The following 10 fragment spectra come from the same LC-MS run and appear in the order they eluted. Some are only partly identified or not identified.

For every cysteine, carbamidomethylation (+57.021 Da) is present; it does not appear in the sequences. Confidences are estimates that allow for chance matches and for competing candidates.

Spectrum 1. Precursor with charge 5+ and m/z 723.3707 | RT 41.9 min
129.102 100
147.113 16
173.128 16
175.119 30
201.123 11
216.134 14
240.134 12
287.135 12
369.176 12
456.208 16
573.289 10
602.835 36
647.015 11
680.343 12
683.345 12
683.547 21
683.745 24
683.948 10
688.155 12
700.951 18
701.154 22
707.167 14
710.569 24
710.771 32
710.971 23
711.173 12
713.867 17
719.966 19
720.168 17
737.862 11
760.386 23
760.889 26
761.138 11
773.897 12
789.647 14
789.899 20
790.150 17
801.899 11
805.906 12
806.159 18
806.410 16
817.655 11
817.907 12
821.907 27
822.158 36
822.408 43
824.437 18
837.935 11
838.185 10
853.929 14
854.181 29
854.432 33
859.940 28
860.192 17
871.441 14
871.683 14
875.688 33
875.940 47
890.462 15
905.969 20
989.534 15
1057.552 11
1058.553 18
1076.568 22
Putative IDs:
1. LSKEDIERM(ox)VQEAEKYKAEDEKQRDKVSSK, 90%
Monoisotopic mass: 3611.8101 Da
Cleavages seen: 9 of 29
Matched peaks:
  129.102 y1-H2O
  147.113 y1
  173.128 a2
  201.123 b2
  216.134 y2-H2O
  573.289 b5
  602.835 y10²⁺
  647.015 y16³⁺
  683.345 y28⁵⁺
  683.547 y28⁵⁺ isotope
  683.745 y28⁵⁺ 2nd isotope
  683.948 y28⁵⁺ 3rd isotope
  710.569 precursor-CH4SO⁵⁺
  710.771 precursor-CH4SO⁵⁺ isotope
  710.971 precursor-CH4SO⁵⁺ 2nd isotope
  711.173 precursor-CH4SO⁵⁺ 3rd isotope
  719.966 precursor-NH3⁵⁺
  720.168 precursor-NH3⁵⁺ isotope
  737.862 b12²⁺
  760.386 y13²⁺
  760.889 y13²⁺ isotope
  824.437 y14²⁺
  905.969 y15²⁺

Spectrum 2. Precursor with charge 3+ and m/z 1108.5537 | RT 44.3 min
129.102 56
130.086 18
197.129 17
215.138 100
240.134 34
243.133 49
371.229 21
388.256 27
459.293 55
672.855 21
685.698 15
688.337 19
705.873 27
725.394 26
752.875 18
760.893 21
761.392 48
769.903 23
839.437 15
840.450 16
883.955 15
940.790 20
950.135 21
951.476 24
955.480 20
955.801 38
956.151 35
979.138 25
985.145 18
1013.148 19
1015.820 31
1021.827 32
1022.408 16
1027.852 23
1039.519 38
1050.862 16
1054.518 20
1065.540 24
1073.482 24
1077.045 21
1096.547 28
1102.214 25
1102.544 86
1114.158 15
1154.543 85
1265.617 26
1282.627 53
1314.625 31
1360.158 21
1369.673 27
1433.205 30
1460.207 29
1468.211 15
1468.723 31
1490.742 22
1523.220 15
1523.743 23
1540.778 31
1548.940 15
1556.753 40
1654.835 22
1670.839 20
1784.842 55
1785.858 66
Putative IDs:
1. ELTDEEAERLQLEIDQKKDAENHEAQLK via the M+1 peak, 90%
Monoisotopic mass: 3321.6325 Da
Cleavages seen: 13 of 27
Matched peaks:
  129.102 y1-H2O
  130.086 y1-NH3
  215.138 a2
  243.133 b2
  371.229 y3-NH3
  388.256 y3
  459.293 y4
  705.873 y12²⁺
  725.394 y6
  760.893 y13-H2O²⁺
  761.392 y13-NH3²⁺
  769.903 y13²⁺
  839.437 y7
  883.955 y15²⁺
  1039.519 y9
  1073.482 b9
  1102.214 precursor-H2O³⁺
  1102.544 precursor-NH3³⁺
  1154.543 y10
  1265.617 y11-NH3
  1282.627 y11
  1314.625 b11
  1468.211 b25²⁺
  1468.723 b25²⁺ isotope
  1523.220 b26-H2O²⁺
  1523.743 b26-NH3²⁺
  1540.778 y26²⁺
  1556.753 b13
  1784.842 b15
  1785.858 b15 isotope

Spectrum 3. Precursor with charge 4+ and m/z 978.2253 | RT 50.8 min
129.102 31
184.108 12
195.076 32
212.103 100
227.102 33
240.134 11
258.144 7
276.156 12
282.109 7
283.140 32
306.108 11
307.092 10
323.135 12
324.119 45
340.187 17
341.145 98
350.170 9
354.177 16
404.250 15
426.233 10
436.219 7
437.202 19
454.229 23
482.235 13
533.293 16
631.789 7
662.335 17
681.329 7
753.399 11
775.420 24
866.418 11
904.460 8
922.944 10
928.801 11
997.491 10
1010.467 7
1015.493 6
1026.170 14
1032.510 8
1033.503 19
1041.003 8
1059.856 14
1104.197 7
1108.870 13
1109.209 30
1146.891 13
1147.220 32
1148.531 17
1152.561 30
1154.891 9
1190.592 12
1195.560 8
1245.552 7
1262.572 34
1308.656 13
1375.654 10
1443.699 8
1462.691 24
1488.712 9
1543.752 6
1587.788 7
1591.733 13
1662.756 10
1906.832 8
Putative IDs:
1. NPELPNAAQAQKEEQ(deam)LKIDEAESLNDEELEEKEK, 30%
2. NPELPN(deam)AAQAQKEEQLKIDEAESLNDEELEEKEK, 20%
3. NPELPNAAQ(deam)AQKEEQLKIDEAESLNDEELEEKEK, 15%
4. NPELPNAAQAQ(deam)KEEQLKIDEAESLNDEELEEKEK, 15%
5. other, 20%
Localization is not certain.
Matched peaks under the best match:
  129.102 y1-H2O
  184.108 a2
  195.076 b2-NH3
  212.103 b2
  227.102 int. PE
  258.144 y2-H2O
  276.156 y2
  283.140 int. PNA
  323.135 b3-H2O
  324.119 b3-NH3
  340.187 int. PEL
  341.145 b3
  354.177 int. PNAA
  404.250 y3
  426.233 a4
  436.219 b4-H2O
  437.202 b4-NH3
  454.229 b4
  482.235 int. PNAAQ
  533.293 y4
  631.789 y10²⁺
  662.335 y5
  775.420 y6
  904.460 y7
  1010.467 y17²⁺
  1015.493 y8-H2O
  1033.503 y8
  1148.531 y9
  1190.592 y31³⁺
  1245.552 y10-NH3
  1262.572 y10
  1375.654 y11
  1443.699 y24-H2O²⁺
  1462.691 y12
  1591.733 y13
  1662.756 y14
  1906.832 y16

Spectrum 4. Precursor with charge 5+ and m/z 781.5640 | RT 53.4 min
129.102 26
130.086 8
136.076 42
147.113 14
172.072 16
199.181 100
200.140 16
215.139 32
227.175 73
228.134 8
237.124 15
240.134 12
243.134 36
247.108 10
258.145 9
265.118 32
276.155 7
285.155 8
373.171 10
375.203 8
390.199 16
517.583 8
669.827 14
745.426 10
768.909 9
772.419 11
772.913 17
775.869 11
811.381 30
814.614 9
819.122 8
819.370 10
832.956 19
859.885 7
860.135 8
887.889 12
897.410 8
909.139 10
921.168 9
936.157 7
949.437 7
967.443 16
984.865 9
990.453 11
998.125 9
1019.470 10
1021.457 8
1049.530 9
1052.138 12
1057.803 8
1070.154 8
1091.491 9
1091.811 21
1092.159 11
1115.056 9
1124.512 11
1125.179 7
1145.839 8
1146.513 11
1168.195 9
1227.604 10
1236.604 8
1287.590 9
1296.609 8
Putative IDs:
1. LLLEYTDSSYEEKKYTM(ox)GDAPDYDRSQWLNEK, 90%
Monoisotopic mass: 3902.7833 Da
Cleavages seen: 14 of 31
Matched peaks:
  129.102 y1-H2O
  130.086 y1-NH3
  136.076 immonium Y
  147.113 y1
  199.181 a2
  200.140 int. LN-CO
  215.139 int. LE-CO
  227.175 b2
  228.134 int. LN
  237.124 int. YT-CO
  243.134 int. LE
  247.108 int. YT-H2O
  258.145 y2-H2O
  265.118 int. YT
  276.155 y2
  373.171 y3-NH3
  390.199 y3
  517.583 y12³⁺
  669.827 y10²⁺
  775.869 y12²⁺
  811.381 y13²⁺
  859.885 y14-H2O²⁺
  897.410 y15²⁺
  990.453 y24³⁺
  1019.470 y25³⁺
  1021.457 y17²⁺
  1057.803 y26³⁺
  1091.491 y27³⁺
  1145.839 y28³⁺
  1296.609 b11-H2O

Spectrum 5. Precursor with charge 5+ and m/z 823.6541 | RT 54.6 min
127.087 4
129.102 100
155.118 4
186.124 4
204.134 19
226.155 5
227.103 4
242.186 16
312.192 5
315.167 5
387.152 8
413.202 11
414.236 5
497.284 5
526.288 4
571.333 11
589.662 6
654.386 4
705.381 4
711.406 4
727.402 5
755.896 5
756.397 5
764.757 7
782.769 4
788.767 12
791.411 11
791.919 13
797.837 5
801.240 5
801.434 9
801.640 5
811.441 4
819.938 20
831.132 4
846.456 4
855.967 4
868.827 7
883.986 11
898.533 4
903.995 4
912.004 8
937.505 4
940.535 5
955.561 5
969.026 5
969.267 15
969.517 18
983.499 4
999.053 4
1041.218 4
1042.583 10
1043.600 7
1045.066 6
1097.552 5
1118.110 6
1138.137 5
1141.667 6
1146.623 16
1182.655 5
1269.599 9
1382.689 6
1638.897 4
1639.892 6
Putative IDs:
1. LKGDVDVSGPKLEGDIKAPSLDIKGPEVDVSGPKLNIEGK, 90%
Monoisotopic mass: 4113.2209 Da
Cleavages seen: 14 of 39
Matched peaks:
  129.102 y1-H2O
  186.124 y2-H2O
  204.134 y2
  242.186 b2
  315.167 y3-H2O
  387.152 int. GDVD
  413.202 int. PSLD
  414.236 b4
  526.288 int. PSLDI
  571.333 y11²⁺
  589.662 y17³⁺
  654.386 int. PSLDIK
  727.402 b7
  755.896 b15²⁺
  756.397 b15²⁺ isotope
  764.757 y22³⁺
  811.441 y16-NH3²⁺
  819.938 y16²⁺
  831.132 y24³⁺
  868.827 y25³⁺
  883.986 y17²⁺
  898.533 y8
  912.004 b18²⁺
  940.535 y18²⁺
  955.561 y9
  1042.583 y10
  1118.110 b22²⁺
  1141.667 y11
  1146.623 y22²⁺
  1638.897 y16
  1639.892 y16 isotope

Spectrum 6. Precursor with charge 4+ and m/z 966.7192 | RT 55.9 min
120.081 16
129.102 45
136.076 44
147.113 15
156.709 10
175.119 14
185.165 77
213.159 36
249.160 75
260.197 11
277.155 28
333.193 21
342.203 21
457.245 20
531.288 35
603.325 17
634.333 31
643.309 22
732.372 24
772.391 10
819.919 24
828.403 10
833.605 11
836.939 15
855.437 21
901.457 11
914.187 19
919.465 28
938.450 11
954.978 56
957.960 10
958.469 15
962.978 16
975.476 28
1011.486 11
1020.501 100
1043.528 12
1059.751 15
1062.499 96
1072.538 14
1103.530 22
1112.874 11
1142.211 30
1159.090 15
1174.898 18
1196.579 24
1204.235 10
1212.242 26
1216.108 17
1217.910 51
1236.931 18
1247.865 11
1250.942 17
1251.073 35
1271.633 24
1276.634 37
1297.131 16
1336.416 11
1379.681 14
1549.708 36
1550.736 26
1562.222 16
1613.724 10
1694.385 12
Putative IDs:
1. LVEVDSSRQQEYDFKMAQALEELRSQHDEQVR, 90%
Monoisotopic mass: 3862.8544 Da
Cleavages seen: 14 of 31
Matched peaks:
  120.081 immonium F
  136.076 immonium Y
  175.119 y1
  185.165 a2
  213.159 b2
  342.203 b3
  531.288 y4
  634.333 y10²⁺
  772.391 y19³⁺
  819.919 y13²⁺
  855.437 y14²⁺
  919.465 y15²⁺
  938.450 y31⁴⁺
  954.978 y16²⁺
  1011.486 y17-H2O²⁺
  1020.501 y17²⁺
  1103.530 y27³⁺
  1174.898 y29³⁺
  1217.910 y30³⁺
  1250.942 y31³⁺
  1271.633 b11
  1297.131 y21²⁺
  1379.681 y11-NH3
  1549.708 b13

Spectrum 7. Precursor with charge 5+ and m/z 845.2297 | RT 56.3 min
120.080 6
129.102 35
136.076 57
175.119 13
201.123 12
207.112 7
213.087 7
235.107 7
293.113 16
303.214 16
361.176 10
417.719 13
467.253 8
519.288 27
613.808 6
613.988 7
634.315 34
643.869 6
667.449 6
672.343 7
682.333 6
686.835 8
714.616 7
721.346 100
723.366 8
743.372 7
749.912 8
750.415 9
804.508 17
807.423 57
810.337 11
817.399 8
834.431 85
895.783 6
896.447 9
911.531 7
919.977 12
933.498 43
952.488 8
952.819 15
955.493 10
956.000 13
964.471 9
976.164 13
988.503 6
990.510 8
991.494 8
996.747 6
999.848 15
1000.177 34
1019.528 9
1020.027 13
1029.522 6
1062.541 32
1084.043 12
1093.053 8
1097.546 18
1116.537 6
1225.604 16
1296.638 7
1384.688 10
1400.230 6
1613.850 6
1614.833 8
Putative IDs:
1. KLALQLHPDRNPDDPQAQEKFQDLGAAYEVLSDSEKR, 99%
Monoisotopic mass: 4221.1091 Da
Cleavages seen: 22 of 36
Matched peaks:
  120.080 immonium F
  136.076 immonium Y
  175.119 y1
  201.123 int. LS
  207.112 int. AY-CO
  213.087 int. PD
  235.107 int. AY
  293.113 int. YE
  303.214 y2
  361.176 y6²⁺
  417.719 y7²⁺
  467.253 y8²⁺
  519.288 y4
  634.315 y5
  643.869 b11²⁺
  667.449 b6
  721.346 y6
  749.912 b13²⁺
  750.415 b13²⁺ isotope
  804.508 b7
  807.423 b14²⁺
  817.399 y7-NH3
  834.431 y7
  895.783 b23³⁺
  919.977 b16²⁺
  933.498 y8
  952.488 b25³⁺
  952.819 b25³⁺ isotope
  955.493 b17²⁺
  956.000 b17²⁺ isotope
  964.471 y17²⁺
  976.164 b26³⁺
  999.848 b27³⁺
  1000.177 b27³⁺ isotope
  1019.528 b18²⁺
  1020.027 b18²⁺ isotope
  1062.541 y9
  1084.043 b19²⁺
  1225.604 y10
  1296.638 y11
  1613.850 b14

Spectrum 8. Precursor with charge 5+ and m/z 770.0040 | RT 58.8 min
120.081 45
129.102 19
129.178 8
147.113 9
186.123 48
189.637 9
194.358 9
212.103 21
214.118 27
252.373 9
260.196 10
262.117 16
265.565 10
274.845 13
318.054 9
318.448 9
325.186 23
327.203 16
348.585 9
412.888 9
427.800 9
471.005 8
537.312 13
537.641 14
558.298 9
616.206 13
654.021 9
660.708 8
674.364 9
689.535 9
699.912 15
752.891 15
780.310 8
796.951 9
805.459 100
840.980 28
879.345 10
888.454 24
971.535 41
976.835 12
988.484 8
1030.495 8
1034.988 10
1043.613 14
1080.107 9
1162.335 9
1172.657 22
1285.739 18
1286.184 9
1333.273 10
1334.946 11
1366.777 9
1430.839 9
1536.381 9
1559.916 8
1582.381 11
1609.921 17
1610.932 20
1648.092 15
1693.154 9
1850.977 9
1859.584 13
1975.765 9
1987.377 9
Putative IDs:
1. (carb)-NVIKEKYGKDATNVGDEGGFAPNILENKEGLELLK, 55%
2. NVIK(carb)EKYGKDATNVGDEGGFAPNILENKEGLELLK, 20%
3. NVIKEKYGK(carb)DATNVGDEGGFAPNILENKEGLELLK, 10%
4. NVIKEK(carb)YGKDATNVGDEGGFAPNILENKEGLELLK, 5%
Localization is not certain.
Matched peaks under the best match:
  120.081 immonium F
  129.102 y1-H2O
  147.113 y1
  186.123 int. GK
  212.103 int. PN
  214.118 int. NV
  260.196 y2
  262.117 int. GGF
  325.186 int. PNI
  537.312 y14³⁺
  537.641 y14³⁺ isotope
  699.912 y12²⁺
  752.891 b13²⁺
  796.951 y14-NH3²⁺
  805.459 y14²⁺
  840.980 y15²⁺
  888.454 b16²⁺
  971.535 y18²⁺
  976.835 y28³⁺
  1043.613 y9
  1172.657 y10
  1285.739 y11
  1609.921 y14
  1610.932 y14 isotope

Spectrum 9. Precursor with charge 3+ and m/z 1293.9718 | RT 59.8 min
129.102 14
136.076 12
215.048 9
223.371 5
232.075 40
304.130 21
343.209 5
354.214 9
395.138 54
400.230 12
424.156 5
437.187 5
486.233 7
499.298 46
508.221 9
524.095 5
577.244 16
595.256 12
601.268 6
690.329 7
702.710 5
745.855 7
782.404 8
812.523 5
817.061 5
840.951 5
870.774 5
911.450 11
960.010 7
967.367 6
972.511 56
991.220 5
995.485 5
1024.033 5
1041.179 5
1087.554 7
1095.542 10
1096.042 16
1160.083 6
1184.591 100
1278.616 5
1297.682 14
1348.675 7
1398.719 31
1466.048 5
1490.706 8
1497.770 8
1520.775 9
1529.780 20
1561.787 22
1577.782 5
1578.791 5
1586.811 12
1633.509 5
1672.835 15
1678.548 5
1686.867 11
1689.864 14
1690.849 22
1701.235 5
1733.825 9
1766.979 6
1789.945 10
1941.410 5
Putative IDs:
1. ACYLSINPQKDEALETEKVQ(deam)YTLPDGSTLDVGPAR, 90%
2. ACYLSINPQ(deam)KDEALETEKVQYTLPDGSTLDVGPAR, 5%
Localization is not certain.
Monoisotopic mass: 3878.8884 Da
Cleavages seen: 18 of 34
Matched peaks under the best match:
  136.076 immonium Y
  232.075 b2
  343.209 y3
  354.214 int. PQK
  395.138 b3
  400.230 y4
  437.187 int. CYL
  499.298 y5
  508.221 b4
  577.244 b5-H2O
  595.256 b5
  690.329 b6-H2O
  745.855 b13²⁺
  972.511 y10
  1024.033 y19²⁺
  1087.554 y11
  1095.542 b19²⁺
  1096.042 b19²⁺ isotope
  1160.083 b20²⁺
  1184.591 y12
  1297.682 y13
  1348.675 b23²⁺
  1398.719 y14
  1490.706 b13
  1520.775 y28-H2O²⁺
  1529.780 y28²⁺
  1561.787 y15
  1577.782 y29-H2O²⁺
  1586.811 y29²⁺
  1672.835 y16-H2O
  1686.867 y31²⁺
  1690.849 y16

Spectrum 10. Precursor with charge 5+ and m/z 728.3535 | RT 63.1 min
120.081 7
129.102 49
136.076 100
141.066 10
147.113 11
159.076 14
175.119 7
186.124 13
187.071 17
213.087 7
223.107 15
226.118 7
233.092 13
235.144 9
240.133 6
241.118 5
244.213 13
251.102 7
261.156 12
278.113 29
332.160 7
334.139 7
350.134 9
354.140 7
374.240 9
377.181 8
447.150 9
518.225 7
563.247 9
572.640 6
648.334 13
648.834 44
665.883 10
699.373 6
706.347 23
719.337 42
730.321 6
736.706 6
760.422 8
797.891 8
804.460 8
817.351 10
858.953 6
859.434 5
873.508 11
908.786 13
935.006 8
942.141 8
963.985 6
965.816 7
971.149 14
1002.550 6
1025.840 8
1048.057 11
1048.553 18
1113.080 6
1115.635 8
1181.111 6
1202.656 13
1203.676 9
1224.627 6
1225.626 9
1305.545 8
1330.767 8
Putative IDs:
1. GEYNVYSTFQSHEPEFDYLKSLEIEEKINK via the M+1 peak, 90%
Monoisotopic mass: 3635.7308 Da
Cleavages seen: 19 of 29
Matched peaks:
  120.081 immonium F
  129.102 y1-H2O
  136.076 immonium Y
  147.113 y1
  159.076 a2
  187.071 b2
  261.156 y2
  350.134 b3
  354.140 int. SHE
  374.240 y3
  377.181 int. YNV
  447.150 b4-NH3
  563.247 b5
  665.883 y11²⁺
  760.422 y6
  859.434 y21³⁺
  873.508 y7
  935.006 y15²⁺
  942.141 y23³⁺
  971.149 y24³⁺
  1002.550 y8
  1048.057 y17²⁺
  1048.553 y17²⁺ isotope
  1115.635 y9
  1181.111 y19²⁺
  1202.656 y10
  1224.627 y20²⁺
  1330.767 y11

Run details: The sample was sourced from Homo sapiens. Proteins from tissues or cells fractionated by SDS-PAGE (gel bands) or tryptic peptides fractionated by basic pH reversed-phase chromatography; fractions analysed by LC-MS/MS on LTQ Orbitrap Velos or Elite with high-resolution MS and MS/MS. Sample conditions: clinical group: histologically normal; time: fetal; material: ovary; extract: basic reversed-phase peptide fractionation; method: basic reversed-phase fractionation, LTQ Orbitrap Elite; fraction: 23. Proteins were cut into peptides with trypsin. Which fragmentation method? HCD.